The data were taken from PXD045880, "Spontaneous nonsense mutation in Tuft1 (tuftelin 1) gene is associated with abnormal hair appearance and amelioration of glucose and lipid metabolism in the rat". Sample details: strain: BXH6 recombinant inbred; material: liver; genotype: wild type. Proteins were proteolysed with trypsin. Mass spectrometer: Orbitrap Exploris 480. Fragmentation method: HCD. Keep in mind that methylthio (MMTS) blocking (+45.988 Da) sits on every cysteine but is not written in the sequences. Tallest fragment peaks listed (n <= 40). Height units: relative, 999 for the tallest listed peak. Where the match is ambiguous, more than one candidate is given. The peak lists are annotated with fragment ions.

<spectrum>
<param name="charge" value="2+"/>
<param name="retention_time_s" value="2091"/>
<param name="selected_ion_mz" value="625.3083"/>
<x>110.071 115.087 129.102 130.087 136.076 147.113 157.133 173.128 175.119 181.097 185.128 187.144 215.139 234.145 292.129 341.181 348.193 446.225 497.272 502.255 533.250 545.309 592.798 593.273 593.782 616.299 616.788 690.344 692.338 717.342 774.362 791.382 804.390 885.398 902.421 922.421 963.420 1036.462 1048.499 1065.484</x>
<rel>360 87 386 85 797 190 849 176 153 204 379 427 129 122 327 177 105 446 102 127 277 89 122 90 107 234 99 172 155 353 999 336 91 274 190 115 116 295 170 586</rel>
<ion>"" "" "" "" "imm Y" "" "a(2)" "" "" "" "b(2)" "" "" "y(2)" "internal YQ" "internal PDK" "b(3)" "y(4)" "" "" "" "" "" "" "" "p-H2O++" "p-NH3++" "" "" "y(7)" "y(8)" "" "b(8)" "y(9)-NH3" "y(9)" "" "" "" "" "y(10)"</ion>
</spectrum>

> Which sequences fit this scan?
AIYQGPSSPDKS
How sure: 99%

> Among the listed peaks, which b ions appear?
b2, b3 and b8.

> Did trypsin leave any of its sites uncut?
1, on the C-terminal side of K11.